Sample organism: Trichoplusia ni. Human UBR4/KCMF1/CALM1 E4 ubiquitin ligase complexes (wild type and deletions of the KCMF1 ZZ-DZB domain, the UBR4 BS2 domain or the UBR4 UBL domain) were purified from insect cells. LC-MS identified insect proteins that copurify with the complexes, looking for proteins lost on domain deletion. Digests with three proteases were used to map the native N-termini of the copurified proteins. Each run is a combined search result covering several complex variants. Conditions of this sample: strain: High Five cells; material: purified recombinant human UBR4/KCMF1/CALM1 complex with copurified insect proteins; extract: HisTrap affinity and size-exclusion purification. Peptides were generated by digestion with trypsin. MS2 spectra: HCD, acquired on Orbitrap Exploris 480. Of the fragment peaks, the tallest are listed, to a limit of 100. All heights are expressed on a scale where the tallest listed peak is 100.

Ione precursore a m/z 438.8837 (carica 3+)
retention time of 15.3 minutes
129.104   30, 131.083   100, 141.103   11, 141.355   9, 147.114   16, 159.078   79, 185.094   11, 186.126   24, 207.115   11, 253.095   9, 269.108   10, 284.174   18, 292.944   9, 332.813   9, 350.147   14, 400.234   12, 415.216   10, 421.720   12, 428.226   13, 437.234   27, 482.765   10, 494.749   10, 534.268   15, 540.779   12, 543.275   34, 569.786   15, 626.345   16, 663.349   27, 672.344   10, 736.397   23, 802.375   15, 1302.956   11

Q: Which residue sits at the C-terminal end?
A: Lysine, K.

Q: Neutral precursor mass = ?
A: The calculation (m/z − 1.00728) × 3 returns 1313.629 Da.

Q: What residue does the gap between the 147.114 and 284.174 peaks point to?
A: Observed difference: 137.060. Matching residue: histidine (H). Residue mass: 137.059.

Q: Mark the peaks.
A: 147.114 is y(1), 284.174 is y(2), 415.216 is y(3), 736.397 is y(6), 437.234 is y(7)++, 494.749 is y(8)++, 543.275 is y(9)++, 159.078 is b(2), 129.104 is y(1)-H2O, 534.268 is y(9)-H2O++, 569.786 is y(10)-H2O++, 131.083 is a(2), 253.095 is DH internal, 269.108 is MH internal, 350.147 is PDH internal

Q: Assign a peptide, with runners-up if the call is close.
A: SAAPDHAHLMHK, 99%